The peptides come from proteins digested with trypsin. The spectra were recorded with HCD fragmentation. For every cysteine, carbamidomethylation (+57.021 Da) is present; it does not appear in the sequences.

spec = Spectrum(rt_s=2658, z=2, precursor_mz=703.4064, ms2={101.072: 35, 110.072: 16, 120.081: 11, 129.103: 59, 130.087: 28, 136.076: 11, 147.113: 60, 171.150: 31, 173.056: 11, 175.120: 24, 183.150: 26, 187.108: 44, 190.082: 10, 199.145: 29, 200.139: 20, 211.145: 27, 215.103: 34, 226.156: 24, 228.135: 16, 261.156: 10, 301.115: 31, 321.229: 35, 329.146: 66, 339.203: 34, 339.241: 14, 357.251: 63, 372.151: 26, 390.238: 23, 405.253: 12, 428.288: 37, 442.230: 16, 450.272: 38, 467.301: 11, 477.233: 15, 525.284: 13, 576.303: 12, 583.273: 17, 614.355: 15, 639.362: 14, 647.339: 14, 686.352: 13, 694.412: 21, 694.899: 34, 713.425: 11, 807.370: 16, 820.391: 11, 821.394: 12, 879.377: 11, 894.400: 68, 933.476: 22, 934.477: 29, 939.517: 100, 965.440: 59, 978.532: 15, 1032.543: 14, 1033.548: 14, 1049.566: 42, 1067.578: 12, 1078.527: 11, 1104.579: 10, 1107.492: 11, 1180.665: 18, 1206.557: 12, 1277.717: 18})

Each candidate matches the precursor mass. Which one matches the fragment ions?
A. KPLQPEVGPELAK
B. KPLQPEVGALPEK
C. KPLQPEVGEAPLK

The answer is C.

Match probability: 0.99
Labelled peaks: imm(Q) (101.072), y1-H2O (129.103), y1-NH3 (130.087), y1 (147.113), b2 (226.156), b3-H2O (321.229), int PLQ (339.203), b3 (339.241), y3 (357.251), y4 (428.288), b4-NH3 (450.272), b4 (467.301), b10^2 (525.284), int PEVGEA (583.273), y6 (614.355), y12^2 (639.362), precursor-H2O^2 (694.412), precursor-NH3^2 (694.899), y7 (713.425), y9 (939.517), b9 (978.532), b10-NH3 (1032.543), b10-NH3+i (1033.548), b10 (1049.566), y10 (1067.578), y11 (1180.665), y12 (1277.717)
Probably co-isolated: DVNLASCAADGSVK (2+), giving b2 (215.103), b3 (329.146), y4 (390.238), b4 (442.230), y6 (576.303), y7 (647.339), y8 (807.370), y9 (894.400), y10 (965.440), y11 (1078.527)